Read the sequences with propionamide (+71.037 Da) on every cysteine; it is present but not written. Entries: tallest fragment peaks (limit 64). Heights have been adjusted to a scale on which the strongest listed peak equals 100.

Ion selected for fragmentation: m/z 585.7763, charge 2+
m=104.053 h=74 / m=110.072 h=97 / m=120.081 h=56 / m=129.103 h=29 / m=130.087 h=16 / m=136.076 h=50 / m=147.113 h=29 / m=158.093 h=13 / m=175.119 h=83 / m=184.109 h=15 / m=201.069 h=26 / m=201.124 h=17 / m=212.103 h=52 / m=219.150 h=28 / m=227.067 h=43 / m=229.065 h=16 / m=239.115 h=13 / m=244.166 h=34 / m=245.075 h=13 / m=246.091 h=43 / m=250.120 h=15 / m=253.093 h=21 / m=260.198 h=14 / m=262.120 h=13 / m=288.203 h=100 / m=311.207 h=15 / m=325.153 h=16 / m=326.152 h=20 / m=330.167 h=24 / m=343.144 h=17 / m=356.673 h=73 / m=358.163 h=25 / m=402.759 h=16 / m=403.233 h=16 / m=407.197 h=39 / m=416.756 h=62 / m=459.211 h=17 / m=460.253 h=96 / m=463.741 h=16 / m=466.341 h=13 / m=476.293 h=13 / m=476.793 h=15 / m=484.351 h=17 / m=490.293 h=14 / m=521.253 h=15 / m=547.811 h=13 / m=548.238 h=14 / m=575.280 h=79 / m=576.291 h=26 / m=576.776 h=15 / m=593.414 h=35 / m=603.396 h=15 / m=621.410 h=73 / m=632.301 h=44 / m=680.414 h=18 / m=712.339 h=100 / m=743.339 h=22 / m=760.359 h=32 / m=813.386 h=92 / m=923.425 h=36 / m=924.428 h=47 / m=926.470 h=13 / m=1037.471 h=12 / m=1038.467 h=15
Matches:
1) (ac)-SDLTHDGVER, 0.99
PTMs: acetylation on the N-terminus
Chemical formula: C47H75N15O20
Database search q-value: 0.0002
Neutral mass: 1169.538 Da
Fragment matches:
m/z 110.072: Imm-H
m/z 158.093: y1-NH3
m/z 175.119: y1
m/z 227.067: b2-H2O
m/z 239.115: TH internal
m/z 245.075: b2
m/z 253.093: HD internal
m/z 330.167: a3
m/z 356.673: y6 2+
m/z 358.163: b3
m/z 403.233: y3
m/z 407.197: y7 2+
m/z 459.211: b4
m/z 460.253: y4
m/z 463.741: y8 2+
m/z 521.253: y9 2+
m/z 575.280: y5
m/z 712.339: y6
m/z 813.386: y7
m/z 926.470: y8
Likely also present: MNYQNDDLR, 2+, precursor 584.76. Ions: b2 246.091, y2 288.203, y5 632.301, y6 760.359, y7 923.425, y8 1037.471

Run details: The peptides come from proteins digested with trypsin. The instrument used was Q Exactive.